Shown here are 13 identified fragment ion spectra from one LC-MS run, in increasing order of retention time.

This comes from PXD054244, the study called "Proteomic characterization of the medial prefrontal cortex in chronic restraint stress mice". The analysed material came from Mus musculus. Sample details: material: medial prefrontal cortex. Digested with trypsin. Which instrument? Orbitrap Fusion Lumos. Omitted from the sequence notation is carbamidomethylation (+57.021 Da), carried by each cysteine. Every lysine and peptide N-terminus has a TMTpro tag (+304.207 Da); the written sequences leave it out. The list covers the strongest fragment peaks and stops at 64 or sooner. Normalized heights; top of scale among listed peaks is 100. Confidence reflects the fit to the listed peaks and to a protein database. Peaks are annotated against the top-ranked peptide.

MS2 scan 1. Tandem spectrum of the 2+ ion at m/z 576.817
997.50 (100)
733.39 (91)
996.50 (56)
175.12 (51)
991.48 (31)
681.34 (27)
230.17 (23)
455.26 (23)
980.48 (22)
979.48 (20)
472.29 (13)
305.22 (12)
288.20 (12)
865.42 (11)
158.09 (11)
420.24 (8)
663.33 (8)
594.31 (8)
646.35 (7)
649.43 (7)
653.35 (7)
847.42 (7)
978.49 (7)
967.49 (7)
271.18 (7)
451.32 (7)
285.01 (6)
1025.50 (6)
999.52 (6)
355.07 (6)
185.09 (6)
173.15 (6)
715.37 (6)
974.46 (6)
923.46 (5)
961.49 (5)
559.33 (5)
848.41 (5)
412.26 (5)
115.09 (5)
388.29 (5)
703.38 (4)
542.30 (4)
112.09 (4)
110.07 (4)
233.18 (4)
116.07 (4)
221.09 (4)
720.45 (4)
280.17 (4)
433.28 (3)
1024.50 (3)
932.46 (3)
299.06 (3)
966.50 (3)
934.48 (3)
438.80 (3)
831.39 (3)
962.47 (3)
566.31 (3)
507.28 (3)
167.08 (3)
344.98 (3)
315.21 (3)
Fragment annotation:
  175.12 y1 +R
  288.20 y2 +L
  472.29 y4 +PS
  280.17 y5 2+ +S
  646.35 y6 +S
  733.39 y7 +S
  420.24 b1 +D
  507.28 b2 +S
  594.31 b3 +S
  681.34 b4 +S
  865.42 b6 +PS
  978.49 b7 +L
  158.09 y1-NH3
  271.18 y2-NH3
  455.26 y4-NH3
  542.30 y5-NH3
  715.37 y7-H2O
  663.33 b4-H2O
  847.42 b6-H2O
  566.31 a3
  653.35 a4
  167.08 internal-SP-H2O
  185.09 internal-SP
  112.09 immonium R-NH3
  305.22 tag ion
Candidate: DSSSPSLR [very high]
Calculated monoisotopic mass: 1151.6107 Da | Source protein: Serine/threonine-protein kinase mTOR (Mtor, Q9JLN9) | Organism: Mus musculus | Observed mass: 1151.619 Da

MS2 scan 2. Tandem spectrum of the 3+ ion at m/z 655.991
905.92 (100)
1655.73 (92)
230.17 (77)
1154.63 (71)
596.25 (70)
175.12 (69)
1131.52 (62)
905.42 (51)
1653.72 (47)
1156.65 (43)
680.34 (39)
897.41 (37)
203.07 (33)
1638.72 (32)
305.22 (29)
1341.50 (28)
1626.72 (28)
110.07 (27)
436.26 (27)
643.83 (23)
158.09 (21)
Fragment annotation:
  175.12 y1 +R
  596.25 y5
  643.83 y8 2+ +KEE
  436.26 b1 +M
  680.34 b3 +ED
  158.09 y1-NH3
  305.22 tag ion
Candidate: MEDKEECSSSR [high]
Calculated monoisotopic mass: 1964.9429 Da | Source protein: Protein deacetylase HDAC6 (Hdac6, Q9Z2V5) | Organism: Mus musculus | Observed mass: 1964.951 Da

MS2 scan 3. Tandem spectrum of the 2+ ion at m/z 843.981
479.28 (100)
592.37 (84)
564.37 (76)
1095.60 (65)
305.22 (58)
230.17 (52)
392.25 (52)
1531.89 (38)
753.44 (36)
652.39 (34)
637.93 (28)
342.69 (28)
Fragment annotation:
  652.39 y3 +SNK
  753.44 y4 +T
  1095.60 y8
  392.25 b1 +S
  479.28 b2 +S
  592.37 b3 +L
  564.37 a3
Candidate: SSLPGSTTSNK [very high]
Calculated monoisotopic mass: 1685.9445 Da | Source protein: Trinucleotide repeat-containing gene 6B protein (Tnrc6b, Q8BKI2) | Organism: Mus musculus | Observed mass: 1685.947 Da

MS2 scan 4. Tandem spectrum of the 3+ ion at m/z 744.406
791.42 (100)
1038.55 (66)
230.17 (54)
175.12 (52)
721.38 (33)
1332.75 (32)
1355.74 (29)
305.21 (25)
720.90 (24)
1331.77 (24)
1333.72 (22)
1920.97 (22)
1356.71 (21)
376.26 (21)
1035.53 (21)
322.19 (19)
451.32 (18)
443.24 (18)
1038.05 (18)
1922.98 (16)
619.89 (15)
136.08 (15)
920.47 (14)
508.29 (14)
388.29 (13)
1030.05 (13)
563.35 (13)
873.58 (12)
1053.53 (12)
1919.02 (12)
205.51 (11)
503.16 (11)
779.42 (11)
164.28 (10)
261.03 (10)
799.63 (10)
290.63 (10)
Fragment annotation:
  175.12 y1 +R
  508.29 y4 +GLY
  791.42 y6 +PW
  920.47 y7 +E
  376.26 b1 +A
  721.38 b4 +ETD
  720.90 b8 2+
  136.08 immonium Y
  305.21 tag ion
Candidate: AETDTGKEPWGLYR [high]
Calculated monoisotopic mass: 2230.1879 Da | Source protein: Serine--tRNA ligase, mitochondrial (Sars2, Q9JJL8) | Organism: Mus musculus | Observed mass: 2230.196 Da

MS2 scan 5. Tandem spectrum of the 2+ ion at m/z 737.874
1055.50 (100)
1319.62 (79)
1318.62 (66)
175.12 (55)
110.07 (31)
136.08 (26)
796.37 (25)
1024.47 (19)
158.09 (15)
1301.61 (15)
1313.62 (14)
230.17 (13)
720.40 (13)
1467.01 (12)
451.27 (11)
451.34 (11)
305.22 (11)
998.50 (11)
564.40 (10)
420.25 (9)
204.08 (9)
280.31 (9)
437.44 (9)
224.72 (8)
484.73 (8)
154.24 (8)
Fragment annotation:
  175.12 y1 +R
  451.27 y3 +YL
  1055.50 y9
  420.25 b1 +D
  796.37 b5
  1024.47 b7 +VE
  158.09 y1-NH3
  136.08 immonium Y
  305.22 tag ion
Candidate: DGMGMVEYLR [high]
Calculated monoisotopic mass: 1473.7281 Da | Source protein: Serine/arginine-rich splicing factor 9 (Srsf9, Q9D0B0) | Organism: Mus musculus | Observed mass: 1473.733 Da

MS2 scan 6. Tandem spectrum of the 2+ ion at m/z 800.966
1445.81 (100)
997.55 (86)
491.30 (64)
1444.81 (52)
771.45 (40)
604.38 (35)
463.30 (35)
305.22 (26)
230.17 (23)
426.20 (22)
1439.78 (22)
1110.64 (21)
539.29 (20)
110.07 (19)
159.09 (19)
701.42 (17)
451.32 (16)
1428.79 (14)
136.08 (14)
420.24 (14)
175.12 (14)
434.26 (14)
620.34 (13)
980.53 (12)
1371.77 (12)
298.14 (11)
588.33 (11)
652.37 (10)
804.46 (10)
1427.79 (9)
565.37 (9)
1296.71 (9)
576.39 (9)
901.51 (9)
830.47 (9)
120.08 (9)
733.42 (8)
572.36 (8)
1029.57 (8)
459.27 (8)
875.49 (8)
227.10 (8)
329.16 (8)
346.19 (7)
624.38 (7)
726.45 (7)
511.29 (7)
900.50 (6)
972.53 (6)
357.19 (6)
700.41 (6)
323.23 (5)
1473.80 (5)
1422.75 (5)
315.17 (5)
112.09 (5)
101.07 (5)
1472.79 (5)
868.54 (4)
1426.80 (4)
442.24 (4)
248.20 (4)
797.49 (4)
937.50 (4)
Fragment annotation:
  175.12 y1 +R
  346.19 y4 +GGG
  459.27 y5 +L
  572.36 y6 +I
  700.41 y7 +Q
  771.45 y8 +A
  900.50 y9 +E
  997.55 y10 +P
  1110.64 y11 +I
  491.30 b1 +W
  604.38 b2 +I
  830.47 b4 +PE
  901.51 b5 +A
  1029.57 b6 +Q
  1426.80 b11
  329.16 y4-NH3
  442.24 y5-NH3
  463.30 a1
  576.39 a2
  227.10 internal-PE
  298.14 internal-PEA
  426.20 internal-PEAQ
  539.29 internal-PEAQI
  652.37 internal-PEAQIL
  101.07 immonium Q
  112.09 immonium R-NH3
  159.09 immonium W
  305.22 tag ion
Candidate: WIPEAQILGGGR [very high]
Calculated monoisotopic mass: 1599.9058 Da | Source protein: Myotubularin-related protein 12 (Mtmr12, Q80TA6) | Organism: Mus musculus | Observed mass: 1599.917 Da

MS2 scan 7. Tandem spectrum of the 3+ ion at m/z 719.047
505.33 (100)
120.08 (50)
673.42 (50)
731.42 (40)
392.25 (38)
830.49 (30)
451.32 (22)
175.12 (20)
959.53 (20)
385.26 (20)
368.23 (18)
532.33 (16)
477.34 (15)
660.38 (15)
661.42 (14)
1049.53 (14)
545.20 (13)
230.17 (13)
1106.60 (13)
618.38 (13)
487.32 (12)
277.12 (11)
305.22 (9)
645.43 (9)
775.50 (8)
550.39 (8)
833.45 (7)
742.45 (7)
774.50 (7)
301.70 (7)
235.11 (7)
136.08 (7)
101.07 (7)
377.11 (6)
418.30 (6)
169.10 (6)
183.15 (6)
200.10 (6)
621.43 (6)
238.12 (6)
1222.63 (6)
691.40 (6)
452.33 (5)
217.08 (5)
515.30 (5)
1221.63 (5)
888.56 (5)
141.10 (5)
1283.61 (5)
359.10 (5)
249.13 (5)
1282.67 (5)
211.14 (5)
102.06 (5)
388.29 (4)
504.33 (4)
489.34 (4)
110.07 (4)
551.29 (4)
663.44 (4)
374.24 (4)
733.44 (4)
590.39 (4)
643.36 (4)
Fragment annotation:
  175.12 y1 +R
  385.26 y3 +PL
  532.33 y4 +F
  660.38 y5 +Q
  731.42 y6 +A
  830.49 y7 +V
  959.53 y8 +E
  1106.60 y9 +F
  1221.63 y10 +D
  392.25 b1 +S
  505.33 b2 +I
  673.42 b4 +PA
  833.45 b5 +C
  1049.53 b7 +TD
  368.23 y3-NH3
  515.30 y4-NH3
  643.36 y5-NH3
  487.32 b2-H2O
  477.34 a2
  645.43 a4
  141.10 internal-PA-CO
  169.10 internal-PA
  183.15 internal-IP-CO
  200.10 internal-AQ
  211.14 internal-IP
  217.08 internal-TD
  249.13 internal-FE-CO
  277.12 internal-FE
  359.10 internal-CTD-H2O
  377.11 internal-CTD
  545.20 internal-PACTD
  101.07 immonium Q
  102.06 immonium E
  120.08 immonium F
  305.22 tag ion
  1222.63 y10 iso1
Candidate: SIPACTDFEVAQFPLR [very high]
Calculated monoisotopic mass: 2154.1104 Da | Source protein: SPARC-like protein 1 (Sparcl1, P70663) | Organism: Mus musculus | Observed mass: 2154.119 Da

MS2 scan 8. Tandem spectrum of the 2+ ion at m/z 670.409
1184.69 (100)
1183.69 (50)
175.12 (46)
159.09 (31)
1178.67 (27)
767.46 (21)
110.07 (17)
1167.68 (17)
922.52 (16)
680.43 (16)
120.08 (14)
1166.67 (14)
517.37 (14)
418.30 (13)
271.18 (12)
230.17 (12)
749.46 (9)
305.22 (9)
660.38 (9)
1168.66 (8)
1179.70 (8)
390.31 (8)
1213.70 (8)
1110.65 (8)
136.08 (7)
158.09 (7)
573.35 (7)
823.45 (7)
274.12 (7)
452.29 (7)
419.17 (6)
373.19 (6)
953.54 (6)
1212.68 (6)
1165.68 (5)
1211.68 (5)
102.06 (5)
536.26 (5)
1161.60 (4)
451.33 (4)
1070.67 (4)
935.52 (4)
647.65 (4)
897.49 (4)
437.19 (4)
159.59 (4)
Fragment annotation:
  175.12 y1 +R
  573.35 y4 +WVI
  660.38 y5 +S
  823.45 y6 +Y
  922.52 y7 +V
  418.30 b1 +I
  517.37 b2 +V
  680.43 b3 +Y
  767.46 b4 +S
  953.54 b5 +W
  158.09 y1-NH3
  271.18 y2-NH3
  749.46 b4-H2O
  390.31 a1
  373.19 internal-SWV
  536.26 internal-VYSW
  136.08 immonium Y
  159.09 immonium W
  305.22 tag ion
Candidate: IVYSWVIR [very high]
Calculated monoisotopic mass: 1338.7984 Da | Source protein: Probable phospholipid-transporting ATPase IIA (Atp9a, O70228) | Organism: Mus musculus | Observed mass: 1338.803 Da

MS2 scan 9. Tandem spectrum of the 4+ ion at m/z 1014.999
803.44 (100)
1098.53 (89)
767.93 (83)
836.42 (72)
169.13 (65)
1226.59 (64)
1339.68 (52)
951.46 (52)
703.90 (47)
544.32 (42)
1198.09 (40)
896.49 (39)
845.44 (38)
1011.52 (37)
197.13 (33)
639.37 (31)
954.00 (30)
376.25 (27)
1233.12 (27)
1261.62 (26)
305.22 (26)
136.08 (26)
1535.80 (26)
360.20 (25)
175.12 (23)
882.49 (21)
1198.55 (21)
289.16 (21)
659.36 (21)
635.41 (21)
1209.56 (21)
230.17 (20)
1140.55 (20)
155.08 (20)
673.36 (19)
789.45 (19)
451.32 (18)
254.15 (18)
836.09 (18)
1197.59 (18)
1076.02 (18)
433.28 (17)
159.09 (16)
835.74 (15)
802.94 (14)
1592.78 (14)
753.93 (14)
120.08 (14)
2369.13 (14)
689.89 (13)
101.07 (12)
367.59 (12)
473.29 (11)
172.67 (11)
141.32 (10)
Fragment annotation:
  175.12 y1 +R
  289.16 y2 +N
  360.20 y3 +A
  473.29 y4 +L
  544.32 y5 +A
  673.36 y6 +E
  836.42 y7 +Y
  951.46 y8 +D
  1098.53 y9 +F
  1226.59 y10 +Q
  1339.68 y11 +L
  1535.80 y13 +PV
  1592.78 y14 +G
  376.25 b1 +A
  433.28 b2 +G
  659.36 b4 +PE
  845.44 b6 +AD
  639.37 b7 2+ +K
  703.90 b8 2+ +E
  767.93 b9 2+ +Q
  803.44 b10 2+ +A
  896.49 b11 2+ +W
  954.00 b12 2+ +D
  1011.52 b13 2+ +D
  1076.02 b14 2+ +E
  1140.55 b15 2+ +E
  1197.59 b16 2+ +N
  1233.12 b17 2+ +A
  1261.62 b18 2+ +G
  1209.56 y10-NH3
  155.08 internal-GP
  169.13 internal-PV-CO
  197.13 internal-PV
  254.15 internal-GPV
  101.07 immonium Q
  120.08 immonium F
  136.08 immonium Y
  159.09 immonium W
  305.22 tag ion
  1198.09 b16 2+ iso1
Candidate: AGPEADKEQAWDDEENAGPVLQFDYEALANR [very high]
Calculated monoisotopic mass: 4055.9634 Da | Source protein: Ribosomal RNA processing protein 1 homolog A (Rrp1, P56183) | Organism: Mus musculus | Observed mass: 4055.967 Da

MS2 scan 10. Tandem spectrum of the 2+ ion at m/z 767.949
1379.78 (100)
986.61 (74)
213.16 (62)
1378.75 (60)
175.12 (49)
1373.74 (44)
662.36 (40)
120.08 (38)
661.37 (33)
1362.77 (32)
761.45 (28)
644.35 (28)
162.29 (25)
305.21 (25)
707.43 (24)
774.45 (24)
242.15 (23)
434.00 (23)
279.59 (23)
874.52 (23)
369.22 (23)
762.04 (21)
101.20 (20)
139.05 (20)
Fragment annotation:
  175.12 y1 +R
  661.37 y5
  774.45 y6 +L
  986.61 y8 +LV
  662.36 b3 +EDL
  761.45 b4 +V
  874.52 b5 +L
  644.35 b3-H2O
  120.08 immonium F
  305.21 tag ion
Candidate: EDLVLPEFLR [very high]
Calculated monoisotopic mass: 1533.8727 Da | Source protein: Regulator of G-protein signaling 12 (Rgs12, Q8CGE9) | Organism: Mus musculus | Observed mass: 1533.883 Da

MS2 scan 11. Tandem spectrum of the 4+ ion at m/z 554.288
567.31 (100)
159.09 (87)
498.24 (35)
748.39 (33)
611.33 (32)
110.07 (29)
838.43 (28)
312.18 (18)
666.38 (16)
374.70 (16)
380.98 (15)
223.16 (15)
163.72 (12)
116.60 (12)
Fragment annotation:
  312.18 y2 +HR
  498.24 y4 +GE
  611.33 y5 +L
  748.39 y6 +H
  374.70 y6 2+
  567.31 b2 +FD
  666.38 b3 +V
  838.43 b5 +GD
  110.07 immonium H
  159.09 immonium W
Candidate: FDVGDWLESIHLGEHR [high]
Calculated monoisotopic mass: 2213.1190 Da | Source protein: SH3 and multiple ankyrin repeat domains protein 3 (Shank3, Q4ACU6) | Organism: Mus musculus | Observed mass: 2213.123 Da

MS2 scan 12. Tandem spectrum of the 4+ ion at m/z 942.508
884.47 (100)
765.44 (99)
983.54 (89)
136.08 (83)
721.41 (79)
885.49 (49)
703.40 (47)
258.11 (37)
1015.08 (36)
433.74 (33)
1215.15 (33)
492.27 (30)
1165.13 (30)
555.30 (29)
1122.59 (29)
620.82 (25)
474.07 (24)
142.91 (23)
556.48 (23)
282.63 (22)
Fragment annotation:
  555.30 y5
  765.44 y7 +PL
  1122.59 y10 +EEV
  1015.08 y15 2+
  1165.13 y18 2+ +GQD
  721.41 b4
  884.47 b5 +Y
  983.54 b6 +V
  703.40 b4-H2O
  258.11 internal-QE
  136.08 immonium Y
Candidate: TVESYVQEVVGQDKPVFMEEVPLAHTAR [high]
Calculated monoisotopic mass: 3765.9897 Da | Source protein: Alanine--tRNA ligase, mitochondrial (Aars2, Q14CH7) | Organism: Mus musculus | Observed mass: 3766.003 Da

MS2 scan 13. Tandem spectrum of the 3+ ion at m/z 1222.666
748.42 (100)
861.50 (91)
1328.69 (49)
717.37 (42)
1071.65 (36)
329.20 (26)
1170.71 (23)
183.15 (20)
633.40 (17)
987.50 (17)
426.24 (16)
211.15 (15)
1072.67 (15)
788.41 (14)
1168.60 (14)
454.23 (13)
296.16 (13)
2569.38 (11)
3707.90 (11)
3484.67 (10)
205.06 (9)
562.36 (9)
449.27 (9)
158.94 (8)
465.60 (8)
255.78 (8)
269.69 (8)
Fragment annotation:
  329.20 y3 +PGR
  717.37 y6 +PQY
  788.41 y7 +A
  987.50 y10 +GAA
  1328.69 y13 +PLM
  449.27 b2 +GS
  562.36 b3 +L
  633.40 b4 +A
  748.42 b5 +D
  861.50 b6 +L
  1071.65 b8 +PL
  1170.71 b9 +V
  183.15 internal-LP-CO
  211.15 internal-LP
  296.16 internal-PPT
  454.23 internal-PPTSA
Candidate: GSLADLPLVPPTSAPLEFLDPLMGAAAPQYPGR [high]
Calculated monoisotopic mass: 3664.9499 Da | Source protein: Serine/threonine-protein kinase LMTK3 (Lmtk3, Q5XJV6) | Organism: Mus musculus | Observed mass: 3664.976 Da